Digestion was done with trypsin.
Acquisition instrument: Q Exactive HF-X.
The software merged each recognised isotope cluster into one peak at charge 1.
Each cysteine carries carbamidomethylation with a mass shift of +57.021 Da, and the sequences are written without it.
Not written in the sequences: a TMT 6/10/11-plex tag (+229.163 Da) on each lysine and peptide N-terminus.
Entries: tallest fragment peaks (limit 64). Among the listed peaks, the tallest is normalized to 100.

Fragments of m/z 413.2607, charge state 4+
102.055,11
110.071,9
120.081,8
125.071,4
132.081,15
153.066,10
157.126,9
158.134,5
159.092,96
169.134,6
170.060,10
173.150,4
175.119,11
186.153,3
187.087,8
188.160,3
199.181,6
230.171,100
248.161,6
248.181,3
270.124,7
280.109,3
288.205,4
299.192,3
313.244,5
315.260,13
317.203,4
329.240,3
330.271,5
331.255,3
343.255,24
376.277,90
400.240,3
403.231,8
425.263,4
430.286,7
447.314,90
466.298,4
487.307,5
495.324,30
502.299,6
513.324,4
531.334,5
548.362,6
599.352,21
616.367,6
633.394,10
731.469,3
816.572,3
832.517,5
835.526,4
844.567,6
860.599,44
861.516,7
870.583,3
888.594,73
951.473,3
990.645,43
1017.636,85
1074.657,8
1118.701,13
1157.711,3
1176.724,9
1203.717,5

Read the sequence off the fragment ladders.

The precursor has m/z 413.2607 and charge 4+, which gives a neutral mass of 1649.014 Da.

y-ion ladder, read starting at the C-terminus, from H2O plus a proton (19.018):
y1 376.277: +357.259 = K(+229.16)
y2 447.314: +71.037 = A
y3 633.394: +186.080 = W
Between the last y ion and the whole peptide (MH+): 1016.63 = residues not identified by this step

From the N-terminus, the b series, with one proton (1.007) as its origin:
b1 343.255: +342.248 = L/I with the terminal +229.16
b2 430.286: +87.031 = S
b3 531.334: +101.048 = T
b4 888.594: +357.260 = K(+229.16)
b5 1017.636: +129.042 = E
b6 1203.717: +186.081 = W
Spacing between the final b ion and MH+ minus water: 428.29 = a mass that would fit A + K(+229.16)

The match is ISTKEWAK (calculated mass 1649.012 Da). Note that the steps do not separate L from I.

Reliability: 99%
Annotated peaks: 102.055 imm(E); 159.092 imm(W); 230.171 cleaved tag; 315.260 a1; 317.203 y3++; 343.255 b1; 376.277 y1; 430.286 b2; 447.314 y2; 487.307 internal-KE; 513.324 b3-H2O; 531.334 b3; 616.367 y3-NH3; 633.394 y3; 860.599 a4; 870.583 b4-H2O; 888.594 b4; 1017.636 b5; 1203.717 b6